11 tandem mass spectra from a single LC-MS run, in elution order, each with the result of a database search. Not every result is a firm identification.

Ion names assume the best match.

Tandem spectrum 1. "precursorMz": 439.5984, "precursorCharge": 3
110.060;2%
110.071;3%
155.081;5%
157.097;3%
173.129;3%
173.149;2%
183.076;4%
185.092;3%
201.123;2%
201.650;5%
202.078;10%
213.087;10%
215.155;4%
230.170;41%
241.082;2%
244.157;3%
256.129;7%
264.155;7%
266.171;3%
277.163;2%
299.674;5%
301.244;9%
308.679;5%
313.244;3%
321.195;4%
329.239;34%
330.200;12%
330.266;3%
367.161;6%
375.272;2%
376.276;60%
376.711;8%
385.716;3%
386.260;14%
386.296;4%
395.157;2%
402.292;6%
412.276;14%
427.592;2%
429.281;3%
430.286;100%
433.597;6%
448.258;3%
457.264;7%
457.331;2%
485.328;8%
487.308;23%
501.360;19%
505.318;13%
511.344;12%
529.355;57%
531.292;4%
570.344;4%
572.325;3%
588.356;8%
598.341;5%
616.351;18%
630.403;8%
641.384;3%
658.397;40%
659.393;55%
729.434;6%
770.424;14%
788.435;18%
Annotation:
y1 +K(tmt): 376.276
y2 +E: 505.318
y3 +T(-h2o): 588.356
y4 +A: 659.393
y4 2+: 330.200
y5 +E: 788.435
b1 +(tmt)-V: 329.239
b2 +T: 430.286
b3 +V: 529.355
b4 +E: 658.397
b5 +A: 729.434
y2-H2O: 487.308
y2-H2O 2+: 244.157
y3-H2O: 570.344
y4-H2O: 641.384
y4-H2O 2+: 321.195
y5-H2O: 770.424
y5-H2O 2+: 385.716
b2-H2O: 412.276
b3-H2O: 511.344
a1: 301.244
a2: 402.292
a3: 501.360
a4: 630.403
prec-H2O 3+: 433.597
int. AT(-h2o): 155.081
int. TV-CO: 173.129
int. T(-h2o)E-CO: 185.092
int. TV: 201.123
int. T(-h2o)E: 213.087
intact tag: 230.170
Suggested sequence: (tmt)-VTVEAT(-h2o)EK(tmt)
ID confidence: 0.85
Other possibilities: anything else (0.15)
Precursor mass error: -1.5 ppm; Backbone bonds with an ion: 7 of 7; Precursor neutral mass: 1315.773 Da

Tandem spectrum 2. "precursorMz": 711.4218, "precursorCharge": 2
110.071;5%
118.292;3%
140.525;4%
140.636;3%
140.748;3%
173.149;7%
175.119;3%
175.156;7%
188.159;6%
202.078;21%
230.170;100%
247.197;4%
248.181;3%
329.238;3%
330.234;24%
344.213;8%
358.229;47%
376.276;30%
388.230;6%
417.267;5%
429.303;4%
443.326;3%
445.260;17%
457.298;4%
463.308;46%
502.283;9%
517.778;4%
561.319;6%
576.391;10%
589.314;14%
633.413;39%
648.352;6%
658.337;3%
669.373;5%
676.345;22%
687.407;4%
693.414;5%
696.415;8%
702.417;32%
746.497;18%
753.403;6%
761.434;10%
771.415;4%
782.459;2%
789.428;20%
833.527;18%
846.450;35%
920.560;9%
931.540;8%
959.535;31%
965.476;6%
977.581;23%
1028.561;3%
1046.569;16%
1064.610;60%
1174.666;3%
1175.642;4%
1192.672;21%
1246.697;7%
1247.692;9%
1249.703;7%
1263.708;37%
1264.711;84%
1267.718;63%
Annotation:
y1 +K(tmt): 376.276
y2 +S: 463.308
y3 +I: 576.391
y4 +G: 633.413
y5 +L: 746.497
y6 +S: 833.527
y6 2+: 417.267
y7 +S: 920.560
y8 +G: 977.581
y9 +S: 1064.610
b1 +(tmt)-Q: 358.229
b2 +S: 445.260
b3 +G: 502.283
b4 +S: 589.314
b5 +S: 676.345
b6 +L: 789.428
b7 +G: 846.450
b8 +I: 959.535
b9 +S: 1046.569
b5-H2O: 658.337
b6-H2O: 771.415
b9-H2O: 1028.561
a1: 330.234
a4: 561.319
a5: 648.352
a6: 761.434
a8: 931.540
prec-H2O 2+: 702.417
intact tag: 230.170
Suggested sequence: (tmt)-QSGSSLGISK(tmt)
ID confidence: 0.99
Other possibilities: none
Precursor mass error: -0.1 ppm; Backbone bonds with an ion: 9 of 9; Precursor neutral mass: 1420.829 Da

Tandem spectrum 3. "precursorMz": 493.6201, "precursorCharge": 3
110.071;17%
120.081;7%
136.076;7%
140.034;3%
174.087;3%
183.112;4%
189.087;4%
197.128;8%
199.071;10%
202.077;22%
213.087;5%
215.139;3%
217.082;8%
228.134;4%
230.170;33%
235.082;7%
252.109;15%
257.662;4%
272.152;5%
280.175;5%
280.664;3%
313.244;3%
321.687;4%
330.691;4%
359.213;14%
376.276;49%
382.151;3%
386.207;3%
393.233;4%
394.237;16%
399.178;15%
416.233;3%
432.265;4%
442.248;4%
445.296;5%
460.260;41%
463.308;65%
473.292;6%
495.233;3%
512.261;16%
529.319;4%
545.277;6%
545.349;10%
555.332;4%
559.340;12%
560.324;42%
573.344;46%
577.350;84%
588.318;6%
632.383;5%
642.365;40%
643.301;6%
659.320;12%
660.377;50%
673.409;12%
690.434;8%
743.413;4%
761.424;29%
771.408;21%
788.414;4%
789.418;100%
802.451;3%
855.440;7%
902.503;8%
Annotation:
y1 +K(tmt): 376.276
y2 +S: 463.308
y3 +N: 577.350
y4 +L: 690.434
b1 +(tmt)-E: 359.213
b2 +T: 460.260
b3 +L: 573.344
b4 +S: 660.377
b5 +E: 789.418
b6 +L: 902.503
y2-H2O: 445.296
y3-H2O: 559.340
y3-NH3: 560.324
y3-H2O 2+: 280.175
y3-NH3 2+: 280.664
y4-NH3: 673.409
y5-NH3: 802.451
b2-H2O: 442.248
b3-H2O: 555.332
b4-H2O: 642.365
b5-H2O: 771.408
a2: 432.265
a3: 545.349
a4: 632.383
a5: 761.424
int. SE-CO: 189.087
int. TL-H2O: 197.128
int. SE-H2O: 199.071
int. TL: 215.139
int. SE: 217.082
int. LN: 228.134
intact tag: 230.170
Suggested sequence: (tmt)-ETLSELNSK(tmt)
ID confidence: 0.99
Other possibilities: none
Precursor mass error: -0.6 ppm; Backbone bonds with an ion: 8 of 8; Precursor neutral mass: 1477.838 Da

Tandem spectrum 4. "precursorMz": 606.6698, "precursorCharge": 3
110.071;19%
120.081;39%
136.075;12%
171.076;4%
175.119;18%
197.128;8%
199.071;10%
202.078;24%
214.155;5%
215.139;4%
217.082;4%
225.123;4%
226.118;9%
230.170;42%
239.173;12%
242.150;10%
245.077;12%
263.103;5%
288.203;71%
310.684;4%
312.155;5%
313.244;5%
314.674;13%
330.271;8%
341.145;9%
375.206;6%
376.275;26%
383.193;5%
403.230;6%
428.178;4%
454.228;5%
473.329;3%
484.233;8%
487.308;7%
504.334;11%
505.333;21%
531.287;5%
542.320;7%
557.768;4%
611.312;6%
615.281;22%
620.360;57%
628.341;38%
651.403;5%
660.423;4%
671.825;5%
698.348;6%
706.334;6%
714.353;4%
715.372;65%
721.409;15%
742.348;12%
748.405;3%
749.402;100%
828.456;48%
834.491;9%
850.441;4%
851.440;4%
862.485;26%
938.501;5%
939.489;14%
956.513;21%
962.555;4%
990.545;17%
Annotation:
y1 +R: 175.119
y2 +I: 288.203
y3 +D: 403.230
y4 +Q: 531.287
y5 +P: 628.341
y5 2+: 314.674
y6 +S: 715.372
y7 +I: 828.456
y8 +Q: 956.513
b2 +K(tmt)F: 505.333
b3 +D: 620.360
b3 2+: 310.684
b4 +E: 749.402
b4 2+: 375.206
b5 +L: 862.485
b6 +Q: 990.545
y5-NH3: 611.312
y6-NH3: 698.348
y8-H2O: 938.501
y8-NH3: 939.489
a1: 330.271
a4: 721.409
a5: 834.491
a6: 962.555
int. LQ-CO: 214.155
int. DE-CO: 217.082
int. PQ: 226.118
int. LQ: 242.150
int. DE: 245.077
int. FD: 263.103
int. PQD: 341.145
int. SPQD: 428.178
int. PQDI: 454.228
Imm-F: 120.081
intact tag: 230.170
Suggested sequence: K(tmt)FDELQISPQDIR
ID confidence: 0.99
Other possibilities: none
Precursor mass error: -0.6 ppm; Backbone bonds with an ion: 11 of 12; Precursor neutral mass: 1816.988 Da

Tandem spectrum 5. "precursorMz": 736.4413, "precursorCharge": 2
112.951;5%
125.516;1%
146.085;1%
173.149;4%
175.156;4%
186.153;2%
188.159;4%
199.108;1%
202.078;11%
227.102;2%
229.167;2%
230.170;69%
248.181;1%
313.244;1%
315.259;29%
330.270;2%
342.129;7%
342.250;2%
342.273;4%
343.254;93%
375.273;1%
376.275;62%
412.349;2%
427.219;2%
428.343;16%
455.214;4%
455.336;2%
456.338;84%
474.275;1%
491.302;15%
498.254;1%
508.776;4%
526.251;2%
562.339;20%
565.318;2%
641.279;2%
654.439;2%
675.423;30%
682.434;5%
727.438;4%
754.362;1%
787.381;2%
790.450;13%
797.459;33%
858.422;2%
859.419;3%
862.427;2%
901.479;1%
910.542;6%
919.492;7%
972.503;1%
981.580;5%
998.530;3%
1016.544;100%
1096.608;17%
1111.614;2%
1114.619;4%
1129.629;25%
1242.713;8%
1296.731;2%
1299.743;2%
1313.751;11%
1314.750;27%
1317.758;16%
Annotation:
y1 +K(tmt): 376.275
y2 +D: 491.302
y3 +A: 562.339
y4 +I: 675.423
y5 +D: 790.450
y6 +E: 919.492
y7 +P: 1016.544
y7 2+: 508.776
y8 +L: 1129.629
y8 2+: 565.318
b1 +(tmt)-L: 343.254
b2 +L: 456.338
b4 +PE: 682.434
b5 +D: 797.459
b6 +I: 910.542
b7 +A: 981.580
b8 +D: 1096.608
y2-NH3: 474.275
y6-H2O: 901.479
y7-H2O: 998.530
y8-H2O: 1111.614
a1: 315.259
a2: 428.343
a4: 654.439
prec-H2O 2+: 727.438
int. PE-CO: 199.108
int. PE: 227.102
int. PED: 342.129
int. LPED: 455.214
int. PEDIA: 526.251
int. PEDIAD: 641.279
intact tag: 230.170
Suggested sequence: (tmt)-LLPEDIADK(tmt)
ID confidence: 0.99
Other possibilities: none
Precursor mass error: -1.3 ppm; Backbone bonds with an ion: 8 of 8; Precursor neutral mass: 1470.868 Da

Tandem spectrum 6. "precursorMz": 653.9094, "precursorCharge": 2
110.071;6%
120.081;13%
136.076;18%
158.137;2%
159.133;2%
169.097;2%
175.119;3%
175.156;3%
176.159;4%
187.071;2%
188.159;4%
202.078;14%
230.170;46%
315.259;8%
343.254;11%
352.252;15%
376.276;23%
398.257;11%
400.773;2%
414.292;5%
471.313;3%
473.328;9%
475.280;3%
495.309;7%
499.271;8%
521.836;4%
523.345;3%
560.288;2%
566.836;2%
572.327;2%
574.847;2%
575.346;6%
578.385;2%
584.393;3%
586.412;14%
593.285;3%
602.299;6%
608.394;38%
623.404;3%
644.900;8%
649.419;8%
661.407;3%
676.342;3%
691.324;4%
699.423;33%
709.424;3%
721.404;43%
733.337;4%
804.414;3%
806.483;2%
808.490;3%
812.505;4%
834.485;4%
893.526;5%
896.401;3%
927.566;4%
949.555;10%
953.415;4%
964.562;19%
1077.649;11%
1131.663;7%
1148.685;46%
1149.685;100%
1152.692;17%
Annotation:
y1 +K(tmt): 376.276
y2 +P: 473.328
y3 +L: 586.412
y6 +GID(na): 893.526
y7 +A: 964.562
b1 +(tmt)-I: 343.254
b2 +A: 414.292
b3 +G: 471.313
b4 +I: 584.393
b5 +D(na): 721.404
b6 +L: 834.485
a1: 315.259
prec-H2O 2+: 644.900
intact tag: 230.170
Suggested sequence: (tmt)-IAGIDLPK(tmt) and a sodium ion in place of a proton (+21.982 Da), position not fixed by the fragments
ID confidence: 0.90
Other possibilities: none
Precursor neutral mass: 1305.804 Da

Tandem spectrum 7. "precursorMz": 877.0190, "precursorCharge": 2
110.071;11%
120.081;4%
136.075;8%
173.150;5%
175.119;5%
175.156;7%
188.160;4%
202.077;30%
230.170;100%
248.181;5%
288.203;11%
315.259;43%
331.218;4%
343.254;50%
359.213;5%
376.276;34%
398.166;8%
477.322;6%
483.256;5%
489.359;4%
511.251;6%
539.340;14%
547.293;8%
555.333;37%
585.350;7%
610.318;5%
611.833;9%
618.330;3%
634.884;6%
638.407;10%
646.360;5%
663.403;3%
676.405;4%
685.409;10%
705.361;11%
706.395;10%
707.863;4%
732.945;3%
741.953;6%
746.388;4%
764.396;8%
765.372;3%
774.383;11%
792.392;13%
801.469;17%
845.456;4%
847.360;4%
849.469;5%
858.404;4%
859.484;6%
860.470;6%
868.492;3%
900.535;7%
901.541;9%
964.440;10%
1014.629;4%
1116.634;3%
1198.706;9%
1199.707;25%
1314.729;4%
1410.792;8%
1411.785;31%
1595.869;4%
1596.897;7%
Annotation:
y1 +K(tmt): 376.276
y2 +Y: 539.340
y3 +V: 638.407
y4 +Y: 801.469
y5 +V: 900.535
y8 +GQI: 1198.706
y10 +PN(deam): 1410.792
b1 +(tmt)-I: 343.254
b3 +PN(deam): 555.333
a1: 315.259
int. PN(deam)GQ: 398.166
int. PN(deam)GQI: 511.251
int. PN(deam)GQIV: 610.318
Imm-Y: 136.075
intact tag: 230.170
Suggested sequence: (tmt)-IPN(deam)GQIVYVYK(tmt)
ID confidence: 0.98
Other possibilities: none
Precursor mass error: +0.4 ppm; Backbone bonds with an ion: 7 of 10; Precursor neutral mass: 1752.023 Da

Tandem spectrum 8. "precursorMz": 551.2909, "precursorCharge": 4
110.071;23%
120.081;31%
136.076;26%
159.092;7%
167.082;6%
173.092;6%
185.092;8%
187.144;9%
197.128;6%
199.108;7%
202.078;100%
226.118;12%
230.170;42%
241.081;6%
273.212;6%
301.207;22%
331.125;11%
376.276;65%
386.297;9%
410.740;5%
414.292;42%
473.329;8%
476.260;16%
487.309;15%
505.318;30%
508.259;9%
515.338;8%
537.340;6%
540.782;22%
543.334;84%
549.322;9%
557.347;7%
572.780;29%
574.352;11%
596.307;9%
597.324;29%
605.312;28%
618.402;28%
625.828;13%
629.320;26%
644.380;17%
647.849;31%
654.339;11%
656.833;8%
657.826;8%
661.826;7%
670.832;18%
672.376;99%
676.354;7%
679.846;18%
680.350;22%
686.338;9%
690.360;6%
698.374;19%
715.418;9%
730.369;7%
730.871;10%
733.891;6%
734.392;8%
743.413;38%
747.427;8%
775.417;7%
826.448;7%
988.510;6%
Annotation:
y1 +K(tmt): 376.276
y2 +E: 505.318
y3 +L: 618.402
y7 2+: 572.780
y8 2+ +L: 629.320
y9 2+ +T: 679.846
y10 2+ +T: 730.369
b1 +(tmt)-A: 301.207
b2 +I: 414.292
b3 +E: 543.334
b4 +E: 672.376
b5 +A: 743.413
y2-H2O: 487.309
y4-H2O: 747.427
y7-CH4SO 2+: 540.782
y8-CH4SO 2+: 597.324
y9-CH4SO 2+: 647.849
y10-CH4SO 2+: 698.374
b6-H2O: 826.448
a1: 273.212
a2: 386.297
a3: 515.338
a4: 644.380
a5: 715.418
int. AT: 173.092
intact tag: 230.170
y9 2+ iso1: 680.350
y10 2+ iso1: 730.871
Suggested sequence: (tmt)-AIEEATTLEMPM(ox)LEK(tmt) + a sodium ion in place of a proton (+21.982 Da) (site open)
ID confidence: 0.75
Other possibilities: (tmt)-AIEEATTLEM(ox)PMLEK(tmt) plus a sodium ion in place of a proton (+21.982 Da), site not determined (0.10)
Precursor neutral mass: 2201.134 Da

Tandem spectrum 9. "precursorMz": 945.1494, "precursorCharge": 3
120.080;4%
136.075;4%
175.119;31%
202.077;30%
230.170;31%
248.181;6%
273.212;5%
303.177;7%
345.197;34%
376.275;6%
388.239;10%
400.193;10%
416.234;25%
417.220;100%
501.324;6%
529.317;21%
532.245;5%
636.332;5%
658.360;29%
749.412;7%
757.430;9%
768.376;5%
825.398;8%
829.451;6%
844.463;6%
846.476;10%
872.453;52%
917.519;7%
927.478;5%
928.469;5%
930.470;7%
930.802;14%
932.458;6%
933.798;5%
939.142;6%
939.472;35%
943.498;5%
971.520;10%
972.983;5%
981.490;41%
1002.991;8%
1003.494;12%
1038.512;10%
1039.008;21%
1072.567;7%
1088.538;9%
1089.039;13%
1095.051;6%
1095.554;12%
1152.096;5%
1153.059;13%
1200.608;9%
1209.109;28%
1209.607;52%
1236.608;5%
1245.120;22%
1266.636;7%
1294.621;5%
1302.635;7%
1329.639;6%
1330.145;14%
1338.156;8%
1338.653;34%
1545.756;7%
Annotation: no assignments
Suggested sequence: none found
Precursor neutral mass: 2832.426 Da

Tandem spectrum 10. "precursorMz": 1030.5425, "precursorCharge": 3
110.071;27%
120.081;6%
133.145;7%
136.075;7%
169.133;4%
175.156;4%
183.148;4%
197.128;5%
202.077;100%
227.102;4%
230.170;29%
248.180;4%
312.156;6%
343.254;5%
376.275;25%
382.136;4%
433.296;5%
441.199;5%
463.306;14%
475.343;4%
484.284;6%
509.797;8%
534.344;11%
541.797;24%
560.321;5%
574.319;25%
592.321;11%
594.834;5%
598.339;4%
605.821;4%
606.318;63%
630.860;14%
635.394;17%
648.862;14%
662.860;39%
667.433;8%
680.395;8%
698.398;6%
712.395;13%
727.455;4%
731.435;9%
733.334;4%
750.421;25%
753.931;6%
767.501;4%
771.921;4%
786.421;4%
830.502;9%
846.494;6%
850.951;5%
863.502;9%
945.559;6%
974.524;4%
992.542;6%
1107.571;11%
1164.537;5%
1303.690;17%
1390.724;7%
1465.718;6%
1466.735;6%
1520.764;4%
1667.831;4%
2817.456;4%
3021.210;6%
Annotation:
y1 +K(tmt): 376.275
y2 +S: 463.306
y3 +A: 534.344
y10: 1303.690
y11 +S: 1390.724
b4: 731.435
b5 +V: 830.502
b6 2+ +H: 484.284
b7 2+ +D: 541.797
b8 2+ +E: 606.318
b9 2+ +L: 662.860
b10 2+ +V: 712.395
b4-CH4SO: 667.433
int. HDE: 382.136
Imm-H: 110.071
Imm-F: 120.081
intact tag: 230.170
Suggested sequence: (tmt)-M(ox)LLQVHDELVFESP(ox)IDEIDAASK(tmt)
ID confidence: 0.65
Other possibilities: anything else (0.35)
Precursor neutral mass: 3088.606 Da

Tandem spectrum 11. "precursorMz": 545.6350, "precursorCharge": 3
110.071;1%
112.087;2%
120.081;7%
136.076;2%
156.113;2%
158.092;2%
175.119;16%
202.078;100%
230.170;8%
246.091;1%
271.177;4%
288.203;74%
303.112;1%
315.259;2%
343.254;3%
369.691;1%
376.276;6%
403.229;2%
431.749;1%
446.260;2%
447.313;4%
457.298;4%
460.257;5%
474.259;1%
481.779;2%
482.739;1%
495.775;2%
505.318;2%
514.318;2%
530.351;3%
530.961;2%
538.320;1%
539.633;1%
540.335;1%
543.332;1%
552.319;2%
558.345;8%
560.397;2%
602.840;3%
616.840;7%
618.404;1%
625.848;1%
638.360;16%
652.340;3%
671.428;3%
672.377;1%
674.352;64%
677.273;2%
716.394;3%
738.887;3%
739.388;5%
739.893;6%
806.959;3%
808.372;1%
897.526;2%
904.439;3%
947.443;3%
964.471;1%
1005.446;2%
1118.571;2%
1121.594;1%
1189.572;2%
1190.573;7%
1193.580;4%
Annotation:
y1 +R: 175.119
y2 +L: 288.203
y3 +D: 403.229
y6 +AIE: 716.394
y8 +PE(na): 964.471
y8 2+: 482.739
b1 +(tmt)-L: 343.254
b2 +N: 457.298
b3 +T: 558.345
b4 +I: 671.428
y1-NH3: 158.092
y2-NH3: 271.177
y8-NH3: 947.443
b3-H2O: 540.335
a1: 315.259
a3: 530.351
prec-H2O 3+: 539.633
int. PE(na)AIED: 677.273
Imm-R-NH3: 112.087
intact tag: 230.170
Suggested sequence: (tmt)-LNTIPEAIEDLR with a sodium ion in place of a proton (+21.982 Da); the site is not settled
ID confidence: 0.90
Other possibilities: none
Precursor neutral mass: 1633.883 Da

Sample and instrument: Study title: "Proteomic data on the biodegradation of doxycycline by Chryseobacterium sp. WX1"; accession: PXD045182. Sample species: Chryseobacterium sp. P567. Recorded for this sample: strain: WX1; material: cells; time: 24 h; medium: doxycycline degradation medium. Enzyme: trypsin. Setup: Orbitrap Exploris 480, HCD.